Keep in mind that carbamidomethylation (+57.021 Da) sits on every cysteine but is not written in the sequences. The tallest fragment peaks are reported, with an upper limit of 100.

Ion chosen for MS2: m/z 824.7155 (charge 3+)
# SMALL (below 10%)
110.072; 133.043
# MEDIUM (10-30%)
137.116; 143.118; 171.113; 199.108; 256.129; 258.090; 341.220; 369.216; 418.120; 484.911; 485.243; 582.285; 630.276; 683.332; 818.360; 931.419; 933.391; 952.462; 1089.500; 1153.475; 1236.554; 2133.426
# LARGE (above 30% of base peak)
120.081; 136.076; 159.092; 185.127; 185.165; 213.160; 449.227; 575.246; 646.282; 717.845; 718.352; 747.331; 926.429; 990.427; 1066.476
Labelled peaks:
m/z 185.127: y1+
m/z 575.246: y4+
m/z 646.282: y5+
m/z 747.331: y6+
m/z 990.427: y8+
m/z 1153.475: y9+
m/z 213.160: b2+
m/z 818.360: b7+
m/z 582.285: y5-CH4SO+
m/z 683.332: y6-CH4SO+
m/z 926.429: y8-CH4SO+
m/z 1089.500: y9-CH4SO+
m/z 1236.554: y10-H2O+
m/z 185.165: a2+
m/z 258.090: internal-PC
m/z 418.120: internal-PCC
m/z 630.276: internal-PCCIV
m/z 133.043: Imm-C(cam)
m/z 136.076: Imm-Y
m/z 159.092: Imm-W
Sequence: LVTSPCCIVTSTYGWTANM(ox)ER(+10) (prob. 0.90)
PTMs: oxidation on M19 and a heavy SILAC label on R21
Molecular formula: C98[13C]6H164N24[15N]4O35S3
Calculated mass: 2471.1159 Da
Intensity explained: 60%
Bonds covered: 8 of 20
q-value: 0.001
From protein: Heat shock protein HSP 90-alpha (HSP90AA1, P07900)
Neutral mass: 2471.125 Da
Order not fixed by the main ion series: L1-V2, T3-C7, I8-T12, G14-W15, N18-E20

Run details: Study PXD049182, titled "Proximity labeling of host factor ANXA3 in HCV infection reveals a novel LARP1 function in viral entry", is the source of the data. Conditions of this sample: organism: Homo sapiens; hepatitis C virus; strain: Huh7.5; material: cell lysate streptavidin pull-down; extract: biotinylated proteins, streptavidin enrichment, in-gel trypsin digest. Proteins were proteolysed with trypsin. For these measurements the instrument was Q Exactive and fragmentation was done by HCD.